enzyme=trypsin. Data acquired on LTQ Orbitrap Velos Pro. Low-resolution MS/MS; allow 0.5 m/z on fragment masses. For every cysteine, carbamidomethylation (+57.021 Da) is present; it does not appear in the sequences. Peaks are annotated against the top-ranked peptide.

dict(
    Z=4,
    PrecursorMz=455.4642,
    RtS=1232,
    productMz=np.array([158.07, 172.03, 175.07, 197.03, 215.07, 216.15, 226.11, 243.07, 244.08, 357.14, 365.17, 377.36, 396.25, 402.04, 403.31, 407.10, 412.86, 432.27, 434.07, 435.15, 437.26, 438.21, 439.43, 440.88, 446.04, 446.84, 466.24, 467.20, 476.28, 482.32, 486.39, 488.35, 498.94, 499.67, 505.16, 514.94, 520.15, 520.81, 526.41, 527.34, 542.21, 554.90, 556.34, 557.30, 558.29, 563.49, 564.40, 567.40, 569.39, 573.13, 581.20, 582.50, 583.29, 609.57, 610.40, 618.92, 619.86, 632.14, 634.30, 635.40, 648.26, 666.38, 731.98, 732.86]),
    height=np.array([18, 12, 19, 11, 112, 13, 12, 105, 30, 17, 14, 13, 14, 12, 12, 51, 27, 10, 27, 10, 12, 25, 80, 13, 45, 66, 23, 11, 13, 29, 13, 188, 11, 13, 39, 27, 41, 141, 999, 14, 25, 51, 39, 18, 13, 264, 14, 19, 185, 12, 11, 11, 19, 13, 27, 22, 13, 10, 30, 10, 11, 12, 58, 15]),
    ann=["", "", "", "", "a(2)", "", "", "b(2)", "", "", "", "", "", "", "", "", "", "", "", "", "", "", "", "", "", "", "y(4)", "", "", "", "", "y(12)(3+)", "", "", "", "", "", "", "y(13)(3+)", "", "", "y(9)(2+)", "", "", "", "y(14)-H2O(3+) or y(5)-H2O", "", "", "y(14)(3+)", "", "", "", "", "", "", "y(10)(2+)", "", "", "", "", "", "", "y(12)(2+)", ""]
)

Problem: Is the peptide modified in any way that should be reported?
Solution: Yes. The peptide carries the following: oxidation on M14.

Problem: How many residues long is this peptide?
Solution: Residue count: 15.

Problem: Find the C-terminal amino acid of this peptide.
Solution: Lysine [K].

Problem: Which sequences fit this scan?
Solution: {"LENPEQHKDFDTAM(ox)K": "99%"}